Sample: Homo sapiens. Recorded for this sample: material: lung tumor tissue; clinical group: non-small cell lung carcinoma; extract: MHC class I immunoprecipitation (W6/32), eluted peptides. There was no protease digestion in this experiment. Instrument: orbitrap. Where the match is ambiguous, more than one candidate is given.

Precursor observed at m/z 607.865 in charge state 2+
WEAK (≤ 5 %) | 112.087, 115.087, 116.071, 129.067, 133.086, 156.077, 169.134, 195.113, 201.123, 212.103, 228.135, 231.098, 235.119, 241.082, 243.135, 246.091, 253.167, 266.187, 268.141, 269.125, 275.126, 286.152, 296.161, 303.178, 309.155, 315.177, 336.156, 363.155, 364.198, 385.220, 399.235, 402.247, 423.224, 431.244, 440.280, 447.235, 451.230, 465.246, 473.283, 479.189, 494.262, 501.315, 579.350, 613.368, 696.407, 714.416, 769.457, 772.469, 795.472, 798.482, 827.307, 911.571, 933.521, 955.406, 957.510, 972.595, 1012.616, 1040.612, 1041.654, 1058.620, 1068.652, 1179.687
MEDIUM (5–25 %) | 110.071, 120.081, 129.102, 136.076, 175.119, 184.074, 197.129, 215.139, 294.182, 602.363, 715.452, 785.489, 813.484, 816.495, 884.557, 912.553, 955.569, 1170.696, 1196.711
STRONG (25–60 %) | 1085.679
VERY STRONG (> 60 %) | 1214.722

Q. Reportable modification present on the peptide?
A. Nope.

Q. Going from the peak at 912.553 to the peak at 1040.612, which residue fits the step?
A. The residue matching the gap of 128.059 is glutamine (Q), residue mass 128.059.

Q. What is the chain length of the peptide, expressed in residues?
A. 10 residues.

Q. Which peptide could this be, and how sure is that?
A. EIRTITVVQR 99%

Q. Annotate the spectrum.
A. 1214.722 is precursor+; 1085.679 is y9+; 816.495 is y7+; 175.119 is y1+; 955.569 is y8-NH3+; 813.484 is b7+; 602.363 is y5+; 215.139 is a2+; 912.553 is b8+; 715.452 is y6+; 785.489 is a7+; 884.557 is a8+; 1040.612 is b9+; 1012.616 is a9+; 714.416 is b6+; 286.152 is y2-NH3+; 112.087 is imm. R-NH3; 972.595 is y8+; 501.315 is y4+; 696.407 is b6-H2O+; 402.247 is y3+; 399.235 is b3+; 1068.652 is y9-NH3+; 243.135 is b2+; 303.178 is y2+; 795.472 is b7-H2O+; 798.482 is y7-H2O+; 385.220 is y3-NH3+; 613.368 is b5+

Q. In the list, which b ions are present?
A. b2, b3, b5, b6, b7, b8 and b9.

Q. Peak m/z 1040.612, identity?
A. At m/z 1040.612: b9+, corresponding to the first 9 residues (EIRTITVVQ), charge 1+.